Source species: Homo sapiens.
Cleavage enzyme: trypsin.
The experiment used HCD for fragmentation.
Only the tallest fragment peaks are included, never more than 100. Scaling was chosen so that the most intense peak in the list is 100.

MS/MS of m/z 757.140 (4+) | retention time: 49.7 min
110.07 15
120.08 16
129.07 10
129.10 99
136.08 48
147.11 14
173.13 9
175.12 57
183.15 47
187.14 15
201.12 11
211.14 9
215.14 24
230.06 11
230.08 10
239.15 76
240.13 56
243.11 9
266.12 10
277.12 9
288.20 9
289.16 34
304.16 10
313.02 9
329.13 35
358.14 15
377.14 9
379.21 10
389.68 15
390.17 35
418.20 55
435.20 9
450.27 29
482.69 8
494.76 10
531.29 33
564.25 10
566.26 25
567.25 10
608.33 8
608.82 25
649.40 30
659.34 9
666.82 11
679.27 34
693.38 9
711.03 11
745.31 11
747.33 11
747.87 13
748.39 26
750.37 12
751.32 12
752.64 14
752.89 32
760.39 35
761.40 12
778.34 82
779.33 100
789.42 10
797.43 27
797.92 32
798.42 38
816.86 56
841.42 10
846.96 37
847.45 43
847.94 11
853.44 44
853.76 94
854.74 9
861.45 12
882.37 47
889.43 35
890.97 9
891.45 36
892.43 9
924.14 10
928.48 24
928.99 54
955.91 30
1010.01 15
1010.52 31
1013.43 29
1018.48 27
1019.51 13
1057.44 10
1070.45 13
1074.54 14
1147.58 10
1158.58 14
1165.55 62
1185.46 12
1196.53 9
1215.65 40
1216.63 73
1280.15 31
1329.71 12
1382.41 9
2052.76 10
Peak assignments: [(110.07, "H immonium"), (120.08, "b2-18(2+)"), (136.08, "Y immonium"), (175.12, "y1"), (239.15, "b2-18"), (240.13, "b2-17"), (266.12, "internal-AGH"), (289.16, "y2"), (379.21, "internal-AGHL"), (389.68, "y6(2+)"), (450.27, "b4-17"), (566.26, "y4"), (608.33, "y10(2+)"), (752.64, "p-18(4+)"), (752.89, "p-17(4+)"), (778.34, "y6"), (789.42, "b8-18"), (797.43, "y14(2+)"), (797.92, "y14(2+) isotope"), (798.42, "y14(2+) 2nd isotope"), (846.96, "y15(2+)"), (847.45, "y15(2+) isotope"), (853.76, "y23(3+)"), (861.45, "b9-17"), (891.45, "y7"), (928.48, "y16(2+)"), (1010.01, "y17(2+)"), (1010.52, "y17(2+) isotope"), (1019.51, "y8"), (1074.54, "y18(2+)"), (1215.65, "y10"), (1280.15, "y23(2+)")]
ID: QKPLPDGAAQ(deam)YYVAGHLPVKLPDYNNR (leaning, 75%) / QKPLPDGAAQYYVAGHLPVKLPDYN(deam)NR (doubtful, 15%)
Protein: WD and tetratricopeptide repeats protein 1 (WDTC1, Q8N5D0)
Protein positions: 239-265
Species: Homo sapiens
Precursor neutral mass: 3024.531 Da